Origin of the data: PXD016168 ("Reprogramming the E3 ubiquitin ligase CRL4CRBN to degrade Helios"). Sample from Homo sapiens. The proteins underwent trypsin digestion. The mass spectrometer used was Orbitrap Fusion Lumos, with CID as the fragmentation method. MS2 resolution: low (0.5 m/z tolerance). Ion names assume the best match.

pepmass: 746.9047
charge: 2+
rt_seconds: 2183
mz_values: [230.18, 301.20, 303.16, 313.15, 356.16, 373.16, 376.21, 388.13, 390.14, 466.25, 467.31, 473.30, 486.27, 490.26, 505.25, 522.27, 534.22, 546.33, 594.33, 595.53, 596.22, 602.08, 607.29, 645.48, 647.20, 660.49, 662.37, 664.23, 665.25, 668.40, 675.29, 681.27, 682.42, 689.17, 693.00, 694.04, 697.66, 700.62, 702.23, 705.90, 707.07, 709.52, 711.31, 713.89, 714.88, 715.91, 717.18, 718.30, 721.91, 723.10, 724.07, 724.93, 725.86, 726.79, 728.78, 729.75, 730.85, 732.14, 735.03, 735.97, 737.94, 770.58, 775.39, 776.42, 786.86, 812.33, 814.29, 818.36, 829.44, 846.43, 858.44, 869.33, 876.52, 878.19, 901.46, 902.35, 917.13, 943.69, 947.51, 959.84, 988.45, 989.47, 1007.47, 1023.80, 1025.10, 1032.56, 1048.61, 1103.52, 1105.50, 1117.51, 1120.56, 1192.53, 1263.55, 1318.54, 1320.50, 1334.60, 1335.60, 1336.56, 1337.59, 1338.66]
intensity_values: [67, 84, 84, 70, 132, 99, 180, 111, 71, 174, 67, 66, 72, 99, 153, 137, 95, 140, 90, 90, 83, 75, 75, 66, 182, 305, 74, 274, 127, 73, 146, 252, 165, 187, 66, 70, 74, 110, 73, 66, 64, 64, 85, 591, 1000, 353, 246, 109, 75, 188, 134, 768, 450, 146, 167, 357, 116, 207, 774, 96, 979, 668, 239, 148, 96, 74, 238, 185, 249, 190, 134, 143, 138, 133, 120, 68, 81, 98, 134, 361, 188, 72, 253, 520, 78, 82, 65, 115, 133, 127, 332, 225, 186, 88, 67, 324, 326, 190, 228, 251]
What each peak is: 373.16 y3 | 486.27 y4 | 846.43 y8 | 947.51 y9 | 1048.61 y10 | 1105.50 y11 | 1192.53 y12 | 301.20 b1 | 388.13 b2 | 546.33 b4 | 647.20 b5 | 876.52 b8 | 1007.47 b9 | 1120.56 b10 | 1318.54 b12 | 356.16 y3-NH3 | 829.44 y8-NH3 | 858.44 b8-H2O | 775.39 y7 or b7 | 737.94 precursor-H2O++
Proposed peptide: (tmt)-ASGTTAGTMLPTR
Confidence: 0.99
Also possible: none
Chemical formula: C59[13C]4H110N17[15N]O21S
Share of listed intensity explained: 21%
Cleavages seen: 9 of 12
Protein: Isoform 2 of Diacylglycerol kinase zeta (DGKZ, Q13574-1)
Measured neutral mass: 1491.795 Da
Residues whose order the peaks leave open: A6-T8, P11-T12